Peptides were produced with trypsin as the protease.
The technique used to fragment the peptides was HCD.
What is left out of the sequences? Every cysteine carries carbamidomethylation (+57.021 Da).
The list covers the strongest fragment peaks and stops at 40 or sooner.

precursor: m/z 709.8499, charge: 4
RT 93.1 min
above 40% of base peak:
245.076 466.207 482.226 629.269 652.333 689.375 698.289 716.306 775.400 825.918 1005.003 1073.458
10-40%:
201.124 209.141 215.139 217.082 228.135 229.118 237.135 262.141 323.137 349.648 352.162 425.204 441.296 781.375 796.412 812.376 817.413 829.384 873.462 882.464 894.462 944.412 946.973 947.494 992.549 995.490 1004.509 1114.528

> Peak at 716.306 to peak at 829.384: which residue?
The spacing comes out at 113.078. That corresponds to leucine or isoleucine (L/I), residue mass 113.084.

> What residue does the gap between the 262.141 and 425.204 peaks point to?
gap=163.063; residue=tyrosine (Y); residue mass=163.063

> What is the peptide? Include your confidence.
* HVDNYSIDELTGDIRDVIEGLGYDK | 99%

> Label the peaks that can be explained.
{"201.124": "SI internal", "209.141": "a2", "215.139": "LT internal", "217.082": "DE-CO internal", "228.135": "GLG internal", "229.118": "ID internal", "237.135": "b2", "245.076": "DE internal", "262.141": "y2", "349.648": "b6-H2O²⁺", "352.162": "b3", "425.204": "y3", "466.207": "b4", "482.226": "y4", "629.269": "b5", "652.333": "y6", "689.375": "y12²⁺", "698.289": "b6-H2O", "716.306": "b6", "775.400": "y14²⁺", "781.375": "y7", "817.413": "y15-NH3²⁺", "825.918": "y15²⁺", "829.384": "b7", "873.462": "y16-H2O²⁺", "882.464": "y16²⁺", "894.462": "y8", "944.412": "b8", "995.490": "y18-H2O²⁺", "1004.509": "y18²⁺", "1073.458": "b9"}

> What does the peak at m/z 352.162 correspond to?
m/z 352.162 is b3: the first 3 residues (HVD), charge 1+.

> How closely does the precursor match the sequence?
Calculated m/z 709.8463 implies an error of +5.0 ppm.

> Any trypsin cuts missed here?
n = 1; after R15.

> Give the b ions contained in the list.
b2, b3, b4, b5, b6, b7, b8 and b9.